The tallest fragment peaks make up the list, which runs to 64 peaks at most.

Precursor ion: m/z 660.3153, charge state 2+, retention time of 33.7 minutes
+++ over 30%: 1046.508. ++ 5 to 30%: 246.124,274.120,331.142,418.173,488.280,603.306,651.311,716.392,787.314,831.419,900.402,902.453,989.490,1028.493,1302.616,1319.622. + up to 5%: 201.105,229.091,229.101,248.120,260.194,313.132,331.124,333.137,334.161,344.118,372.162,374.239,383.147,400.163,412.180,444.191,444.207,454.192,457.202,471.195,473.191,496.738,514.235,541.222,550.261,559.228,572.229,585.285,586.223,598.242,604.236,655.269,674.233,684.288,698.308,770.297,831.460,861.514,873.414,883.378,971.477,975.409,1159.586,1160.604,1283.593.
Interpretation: C[+57.0215]IGSADIDGGNIK - 99%
PTMs: carbamidomethylation on C1; Elemental formula: C53H90N16O21S; Theoretical neutral mass: 1318.6187 Da; Mass error: -2.0 ppm; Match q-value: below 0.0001; Neutral mass: 1318.616 Da
Fragment matches:
1046.508: y11
246.124: a2
831.419: y8
603.306: y6
902.453: y9
716.392: y7
488.280: y5
989.490: y10
1028.493: y11-H2O
1319.622: prec
331.142: b3
274.120: b2
651.311: prec-H2O²⁺
418.173: b4
374.239: y3
331.124: internal GSAD
344.118: internal DGGN
471.195: b5-H2O
971.477: y10-H2O
400.163: b4-H2O
604.236: b6
586.223: b6-H2O
1159.586: y12
229.091: internal GGN
260.194: y2
313.132: b3-H2O

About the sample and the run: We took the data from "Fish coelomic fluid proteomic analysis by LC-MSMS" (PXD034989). Whole fluids stacked on NuPAGE gel and in-gel trypsin digested; HPLC fractions digested in solution. nanoLC on Aurora C18 column with 120 min (fluids) or 40 min (fractions) gradient, timsTOF Pro PASEF DDA. Protein cleavage by trypsin. Data were collected on timsTOF Pro.